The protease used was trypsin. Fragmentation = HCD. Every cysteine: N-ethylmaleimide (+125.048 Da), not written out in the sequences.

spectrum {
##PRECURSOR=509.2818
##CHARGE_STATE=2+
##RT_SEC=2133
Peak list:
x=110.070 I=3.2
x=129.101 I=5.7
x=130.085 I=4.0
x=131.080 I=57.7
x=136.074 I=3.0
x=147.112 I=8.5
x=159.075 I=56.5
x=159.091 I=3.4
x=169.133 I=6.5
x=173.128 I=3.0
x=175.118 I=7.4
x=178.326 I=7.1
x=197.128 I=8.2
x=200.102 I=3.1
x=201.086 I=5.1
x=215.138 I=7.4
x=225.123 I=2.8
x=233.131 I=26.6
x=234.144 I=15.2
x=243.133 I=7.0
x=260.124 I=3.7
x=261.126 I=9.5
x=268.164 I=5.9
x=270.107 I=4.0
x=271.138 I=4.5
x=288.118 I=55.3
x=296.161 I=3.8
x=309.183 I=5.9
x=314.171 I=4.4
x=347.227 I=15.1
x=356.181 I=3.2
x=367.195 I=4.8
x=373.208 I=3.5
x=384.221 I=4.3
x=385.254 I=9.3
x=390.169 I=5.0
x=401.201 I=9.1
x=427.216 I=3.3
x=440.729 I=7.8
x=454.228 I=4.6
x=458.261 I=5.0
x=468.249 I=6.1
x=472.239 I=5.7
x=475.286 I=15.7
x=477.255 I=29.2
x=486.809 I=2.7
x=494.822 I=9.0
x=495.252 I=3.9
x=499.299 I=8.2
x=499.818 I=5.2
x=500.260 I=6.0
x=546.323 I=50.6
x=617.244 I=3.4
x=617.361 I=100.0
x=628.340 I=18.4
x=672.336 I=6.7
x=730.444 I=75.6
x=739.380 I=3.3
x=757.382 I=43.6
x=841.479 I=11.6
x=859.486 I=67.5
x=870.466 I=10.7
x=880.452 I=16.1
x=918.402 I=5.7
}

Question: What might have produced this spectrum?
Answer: SAELAAQLSK
How sure: 99%
Not ruled out: -

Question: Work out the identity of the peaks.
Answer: 129.101 -> y1-H2O; 130.085 -> y1-NH3; 131.080 -> a2; 147.112 -> y1; 159.075 -> b2; 200.102 -> internal-AQ; 201.086 -> internal-AE; 215.138 -> internal-EL-CO; 225.123 -> internal-EL-H2O; 234.144 -> y2; 243.133 -> internal-EL; 260.124 -> a3; 270.107 -> b3-H2O; 271.138 -> internal-AAQ; 288.118 -> b3; 296.161 -> internal-AEL-H2O; 309.183 -> y6^2; 314.171 -> internal-AEL; 347.227 -> y3; 373.208 -> a4; 384.221 -> internal-LAAQ; 401.201 -> b4; 454.228 -> b5-H2O; 458.261 -> y4-NH3; 472.239 -> b5; 475.286 -> y4; 546.323 -> y5; 617.361 -> y6; 730.444 -> y7; 841.479 -> y8-H2O; 859.486 -> y8
Likely co-fragmented peptide: M(ox)LEENPLR (2+, m/z 509.25): 175.118 -> y1; 261.126 -> b2; 385.254 -> y3; 390.169 -> b3; 499.299 -> y4; 628.340 -> y5; 757.382 -> y6; 870.466 -> y7